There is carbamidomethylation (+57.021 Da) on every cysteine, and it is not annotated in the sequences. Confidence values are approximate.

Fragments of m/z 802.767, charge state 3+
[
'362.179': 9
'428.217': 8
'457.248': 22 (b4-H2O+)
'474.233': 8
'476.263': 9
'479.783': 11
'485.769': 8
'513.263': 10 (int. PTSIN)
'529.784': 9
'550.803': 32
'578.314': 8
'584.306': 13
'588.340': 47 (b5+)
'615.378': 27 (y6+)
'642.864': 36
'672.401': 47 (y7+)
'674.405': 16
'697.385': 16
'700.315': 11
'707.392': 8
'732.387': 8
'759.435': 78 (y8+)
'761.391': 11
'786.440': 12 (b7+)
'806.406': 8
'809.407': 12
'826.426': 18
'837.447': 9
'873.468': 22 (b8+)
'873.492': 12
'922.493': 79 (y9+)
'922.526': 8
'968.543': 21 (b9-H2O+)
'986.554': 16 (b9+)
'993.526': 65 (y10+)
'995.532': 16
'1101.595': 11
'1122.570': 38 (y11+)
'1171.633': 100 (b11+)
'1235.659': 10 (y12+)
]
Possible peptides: {"IITM(ox)LPTSINAIEAYSGANGILK": "99%"}
Chemical formula: C107H180N26O34S
Calculated monoisotopic mass: 2405.2876 Da
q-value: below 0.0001
Protein match: 3-hydroxyisobutyrate dehydrogenase, mitochondrial (HIBADH, Q2HJD7)
Organism: Bos taurus

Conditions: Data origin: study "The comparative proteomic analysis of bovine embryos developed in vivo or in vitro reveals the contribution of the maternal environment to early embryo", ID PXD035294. The sample material stems from Bos taurus. Enzyme used for proteolysis: trypsin. Instrument used: timsTOF.